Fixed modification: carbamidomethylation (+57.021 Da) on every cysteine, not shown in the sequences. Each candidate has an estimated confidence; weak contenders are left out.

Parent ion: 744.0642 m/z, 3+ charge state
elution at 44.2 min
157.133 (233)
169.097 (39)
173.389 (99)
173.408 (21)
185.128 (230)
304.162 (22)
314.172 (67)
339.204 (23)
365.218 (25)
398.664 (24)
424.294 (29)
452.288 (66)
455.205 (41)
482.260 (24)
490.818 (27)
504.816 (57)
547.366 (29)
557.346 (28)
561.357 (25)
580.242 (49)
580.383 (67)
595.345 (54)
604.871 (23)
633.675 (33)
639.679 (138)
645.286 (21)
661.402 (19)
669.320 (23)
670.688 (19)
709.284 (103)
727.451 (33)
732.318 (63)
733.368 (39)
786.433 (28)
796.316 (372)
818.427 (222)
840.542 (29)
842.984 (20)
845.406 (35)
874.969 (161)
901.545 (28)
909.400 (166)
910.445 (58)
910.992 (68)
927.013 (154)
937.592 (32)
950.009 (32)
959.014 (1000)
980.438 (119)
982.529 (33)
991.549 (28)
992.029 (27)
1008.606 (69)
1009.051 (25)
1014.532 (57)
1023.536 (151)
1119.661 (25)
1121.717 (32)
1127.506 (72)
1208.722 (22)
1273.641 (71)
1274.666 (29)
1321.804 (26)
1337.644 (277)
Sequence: ALEPAIGLKPIFALSEM[+15.9949]EER
Confidence in the match: firm
Modifications: oxidation on M17 | Molecular formula: C100H164N24O31S | Monoisotopic mass: 2229.1715 Da | Share of listed intensity explained: 81% | Cleavages seen: 13 of 19 | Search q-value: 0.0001 | From protein: Putative formate dehydrogenase (FEAC_13830, A0A0D8FUU6) | Organism: Ferrimicrobium acidiphilum | Measured neutral mass: 2229.171 Da
Peak identities:
mz,ion
157.13,a2
169.10,internal PA
185.13,b2
304.16,y2
314.17,b3
339.20,internal PAIG
398.66,y6++
452.29,internal PAIGL
455.21,y7++
482.26,b5
580.24,y4
580.38,internal PAIGLK
595.35,b6
639.68,y17+++
645.29,y5-CH4SO
661.40,b13++
669.32,y11++
709.28,y5
732.32,y6-CH4SO
733.37,y12++
796.32,y6
818.43,y14++
845.41,y7-CH4SO
874.97,y15++
909.40,y7
927.01,y17-CH4SO++
950.01,y17-H2O++
959.01,y17++
980.44,y8
1014.53,y18-H2O++
1023.54,y18++
1127.51,y9
1273.64,y11-CH4SO
1337.64,y11

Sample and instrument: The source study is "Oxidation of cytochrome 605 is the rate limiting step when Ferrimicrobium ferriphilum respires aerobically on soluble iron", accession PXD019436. The origin of the sample is Ferrimicrobium acidiphilum DSM 19497. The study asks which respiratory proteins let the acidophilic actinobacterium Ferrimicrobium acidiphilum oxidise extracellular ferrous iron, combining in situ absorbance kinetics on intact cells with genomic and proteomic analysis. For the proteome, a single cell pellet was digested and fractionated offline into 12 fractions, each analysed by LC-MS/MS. Recorded for this sample: run type: fraction series; strain: DSM 19497; material: cells; fraction: basic reverse phase fraction 02. The protease here was trypsin. Acquired on Orbitrap Fusion with HCD.